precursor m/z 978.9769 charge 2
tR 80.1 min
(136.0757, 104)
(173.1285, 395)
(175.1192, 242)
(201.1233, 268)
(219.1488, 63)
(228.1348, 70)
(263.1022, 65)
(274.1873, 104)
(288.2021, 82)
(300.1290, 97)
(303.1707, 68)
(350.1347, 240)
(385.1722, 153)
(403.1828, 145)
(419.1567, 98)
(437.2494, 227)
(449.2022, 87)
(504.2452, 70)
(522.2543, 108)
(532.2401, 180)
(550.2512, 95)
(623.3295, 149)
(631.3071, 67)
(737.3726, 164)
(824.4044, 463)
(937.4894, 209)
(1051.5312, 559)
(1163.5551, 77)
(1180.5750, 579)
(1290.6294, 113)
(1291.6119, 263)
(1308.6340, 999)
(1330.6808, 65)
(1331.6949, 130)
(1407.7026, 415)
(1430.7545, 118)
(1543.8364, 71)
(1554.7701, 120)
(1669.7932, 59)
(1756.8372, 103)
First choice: SISDFVQENLSNWYVR 0.99
Calculated mass: 1955.9377 Da | Error: +0.8 ppm | Bonds covered: 14 of 15 | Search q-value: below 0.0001
Fragment assignments:
mz,ion
136.0757,Imm-Y
173.1285,a2
175.1192,y1
201.1233,b2
228.1348,internal VQ
263.1022,internal DF
274.1873,y2
350.1347,internal SDF
385.1722,b4-H2O
403.1828,b4
437.2494,y3
449.2022,internal SDFV
504.2452,internal FVQE
522.2543,a5
532.2401,b5-H2O
550.2512,b5
623.3295,y4
631.3071,b6-H2O
737.3726,y5
824.4044,y6
937.4894,y7
1051.5312,y8
1163.5551,y9-NH3
1180.5750,y9
1290.6294,y10-H2O
1291.6119,y10-NH3
1308.6340,y10
1407.7026,y11
1554.7701,y12
1669.7932,y13
1756.8372,y14

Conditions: The sample is from Maribacter sp. MAR_2009_72. Sample conditions: strain: MAR_2009_72 (DSM 29384); material: cells; medium: HaHa_100V with 0.3 g/L casamino acids; treatment: galactose; dose: 2 g/L; time: harvest at OD600 0.25. Proteins were proteolysed with trypsin. Instrument: Q Exactive HF, HCD.